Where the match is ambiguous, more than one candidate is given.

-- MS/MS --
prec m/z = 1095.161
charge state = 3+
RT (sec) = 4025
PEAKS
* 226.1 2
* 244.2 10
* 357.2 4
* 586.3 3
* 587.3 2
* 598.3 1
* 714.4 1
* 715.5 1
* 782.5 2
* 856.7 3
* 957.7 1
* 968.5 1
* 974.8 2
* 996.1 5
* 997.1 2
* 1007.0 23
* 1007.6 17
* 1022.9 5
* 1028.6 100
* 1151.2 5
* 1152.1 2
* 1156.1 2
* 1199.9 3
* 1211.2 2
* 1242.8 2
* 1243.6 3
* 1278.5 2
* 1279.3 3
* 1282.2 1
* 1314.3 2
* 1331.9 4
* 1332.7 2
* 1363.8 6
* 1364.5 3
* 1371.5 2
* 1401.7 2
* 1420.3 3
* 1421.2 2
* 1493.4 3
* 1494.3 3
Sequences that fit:
1) LSPPSSSAASSYSFSDLN(+0.98)STRGDADM(+15.99)YDLPK | less likely
2) LSPPSSSAASSYSFSDLNSTRGDADM(+15.99)YDLPK at M+1 | less likely
Matched peaks, taking the likeliest candidate: 244.2 is y2 | 357.2 is y3 | 996.1 is y28 3+ | 1028.6 is y29 3+ | 1199.9 is y21 2+ | 1243.6 is y22 2+ | 1279.3 is y23 2+

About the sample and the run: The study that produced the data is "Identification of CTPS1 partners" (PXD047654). Sampled organism(s): Homo sapiens. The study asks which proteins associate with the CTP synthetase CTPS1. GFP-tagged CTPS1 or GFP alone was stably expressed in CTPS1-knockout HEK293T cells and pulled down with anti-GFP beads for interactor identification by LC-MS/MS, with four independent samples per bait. Experimental condition: strain: HEK293T; material: cells; extract: GFP-Trap immunoprecipitate, on-bead tryptic digest. Protease used: trypsin. Run on Orbitrap Fusion, fragmented with HCD. The fragment scans are low resolution (about ±0.5 m/z).